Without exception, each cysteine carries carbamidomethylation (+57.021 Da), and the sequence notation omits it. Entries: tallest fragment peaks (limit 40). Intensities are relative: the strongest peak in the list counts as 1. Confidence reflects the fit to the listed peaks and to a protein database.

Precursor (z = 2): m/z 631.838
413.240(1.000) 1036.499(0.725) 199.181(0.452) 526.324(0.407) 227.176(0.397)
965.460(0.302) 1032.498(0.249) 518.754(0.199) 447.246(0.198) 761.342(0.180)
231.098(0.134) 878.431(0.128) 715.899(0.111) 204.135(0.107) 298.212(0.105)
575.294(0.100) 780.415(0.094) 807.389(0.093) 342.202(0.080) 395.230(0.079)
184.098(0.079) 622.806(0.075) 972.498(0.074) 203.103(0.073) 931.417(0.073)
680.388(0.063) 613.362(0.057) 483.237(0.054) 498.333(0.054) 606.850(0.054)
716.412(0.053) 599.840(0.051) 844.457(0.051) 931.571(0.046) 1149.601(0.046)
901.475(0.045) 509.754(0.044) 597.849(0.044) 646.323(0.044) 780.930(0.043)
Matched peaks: 204.135: y2 | 807.389: y6 | 878.431: y7 | 965.460: y8 | 483.237: y8^2 | 1036.499: y9 | 518.754: y9^2 | 1149.601: y10 | 575.294: y10^2 | 227.176: b2 | 298.212: b3 | 972.498: y9-CH4SO | 509.754: y9-H2O^2 | 199.181: a2 | 599.840: precursor-CH4SO^2
Ranking:
- LLASAM(ox)EK(succ)VGK, probability 95%
Modified residues: oxidation on M6 and succinylation on K8
Molecular formula: C54H95N13O19S
Intensity explained: 46%
Bond coverage: 6 of 10
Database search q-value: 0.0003
Protein: Heat shock protein 60, mitochondrial (HSP60, P19882)
Residues: 182-192
Organism: Saccharomyces cerevisiae
Observed mass: 1261.661 Da

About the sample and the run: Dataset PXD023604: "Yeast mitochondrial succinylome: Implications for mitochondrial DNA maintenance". Species: Saccharomyces cerevisiae. Sample conditions: material: mitochondria (mitoplasts); genotype: wild type; extract: anti-succinyllysine enrichment. Peptides were generated by digestion with trypsin. Instrument: LTQ Orbitrap Elite; fragmentation: HCD.